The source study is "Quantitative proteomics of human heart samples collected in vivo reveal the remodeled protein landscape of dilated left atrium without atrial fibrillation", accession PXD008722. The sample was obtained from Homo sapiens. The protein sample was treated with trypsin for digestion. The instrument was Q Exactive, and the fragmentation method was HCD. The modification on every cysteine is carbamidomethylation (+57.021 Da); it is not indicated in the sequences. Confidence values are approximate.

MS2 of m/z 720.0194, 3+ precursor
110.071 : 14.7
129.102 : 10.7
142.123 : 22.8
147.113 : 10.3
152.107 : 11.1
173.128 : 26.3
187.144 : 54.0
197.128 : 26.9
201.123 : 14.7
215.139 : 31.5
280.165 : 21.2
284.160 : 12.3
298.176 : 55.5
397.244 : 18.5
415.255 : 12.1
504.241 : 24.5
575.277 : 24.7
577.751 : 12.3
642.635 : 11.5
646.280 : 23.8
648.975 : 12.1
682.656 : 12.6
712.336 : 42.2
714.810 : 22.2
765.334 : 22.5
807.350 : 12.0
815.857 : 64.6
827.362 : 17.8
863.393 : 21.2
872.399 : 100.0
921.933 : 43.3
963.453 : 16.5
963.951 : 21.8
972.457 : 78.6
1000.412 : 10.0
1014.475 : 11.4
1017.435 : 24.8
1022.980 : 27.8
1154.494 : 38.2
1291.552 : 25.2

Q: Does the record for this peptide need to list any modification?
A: Yes; oxidation to kynurenine on W11.

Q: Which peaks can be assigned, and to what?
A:
  147.113 y1
  504.241 y5
  575.277 y6
  712.336 y7
  827.362 y8
  1017.435 y9
  1154.494 y10
  577.751 y10^2+
  1291.552 y11
  646.280 y11^2+
  714.810 y12^2+
  765.334 y13^2+
  815.857 y14^2+
  872.399 y15^2+
  921.933 y16^2+
  972.457 y17^2+
  1022.980 y18^2+
  215.139 b2
  415.255 b4
  129.102 y1-18
  1000.412 y9-17
  807.350 y14-17^2+
  863.393 y15-18^2+
  963.453 y17-18^2+
  963.951 y17-17^2+
  1014.475 y18-17^2+
  197.128 b2-18
  298.176 b3-18
  397.244 b4-18
  187.144 a2
  173.128 internal TV-28
  201.123 internal TV
  110.071 H immonium

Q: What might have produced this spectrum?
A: LTTVLTTHHHW[Trp->Kynurenin]DHAGGNEK
Match confidence: fairly confident, 90%
Could also be: none close

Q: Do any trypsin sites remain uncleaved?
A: No site was missed.

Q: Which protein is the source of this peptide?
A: Hydroxyacylglutathione hydrolase, mitochondrial (HAGH, Q16775), residues 95 to 113.

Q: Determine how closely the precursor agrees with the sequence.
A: The m/z calculates to 720.0190, so the error is +0.6 ppm.